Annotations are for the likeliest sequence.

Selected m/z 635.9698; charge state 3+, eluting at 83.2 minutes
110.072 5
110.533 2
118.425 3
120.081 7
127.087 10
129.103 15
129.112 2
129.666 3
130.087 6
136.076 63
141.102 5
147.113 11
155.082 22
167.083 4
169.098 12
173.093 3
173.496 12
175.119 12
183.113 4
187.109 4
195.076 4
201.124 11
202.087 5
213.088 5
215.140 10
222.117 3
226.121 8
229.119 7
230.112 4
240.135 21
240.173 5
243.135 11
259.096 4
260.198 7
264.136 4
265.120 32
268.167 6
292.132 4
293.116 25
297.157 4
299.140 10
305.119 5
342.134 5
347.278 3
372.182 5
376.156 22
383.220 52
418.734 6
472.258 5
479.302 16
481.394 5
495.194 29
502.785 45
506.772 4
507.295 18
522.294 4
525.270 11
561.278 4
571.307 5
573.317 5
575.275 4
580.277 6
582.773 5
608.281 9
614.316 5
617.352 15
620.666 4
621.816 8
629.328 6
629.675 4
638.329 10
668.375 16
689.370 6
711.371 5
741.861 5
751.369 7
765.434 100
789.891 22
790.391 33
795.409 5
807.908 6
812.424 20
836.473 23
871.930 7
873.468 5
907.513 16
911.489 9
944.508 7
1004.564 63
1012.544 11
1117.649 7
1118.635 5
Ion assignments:
| m/z | ion |
|---|---|
| 147.113 | y_1 |
| 525.270 | y_4 |
| 711.371 | y_5 |
| 812.424 | y_6 |
| 911.489 | y_7 |
| 1012.544 | y_8 |
| 506.772 | y_8++ |
| 621.816 | y_10++ |
| 871.930 | y_14++ |
| 293.116 | b_2 |
| 129.103 | y_1-H2O |
| 130.087 | y_1-NH3 |
| 741.861 | y_12-H2O++ |
| 265.120 | a_2 |
| 136.076 | Y immonium |
Leading candidate: YEIEETETVTK(+58.01)SYQK
Estimated probability: 75%
Observed mass: 1904.888 Da

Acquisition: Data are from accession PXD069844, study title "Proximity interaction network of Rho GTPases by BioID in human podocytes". Biological source: Homo sapiens. Sample details: material: immortalized podocytes, streptavidin pulldown; treatment: BioID bait Rac1; genotype: wild type. Enzymatic digestion was performed using trypsin. The measurements were made on Orbitrap Fusion.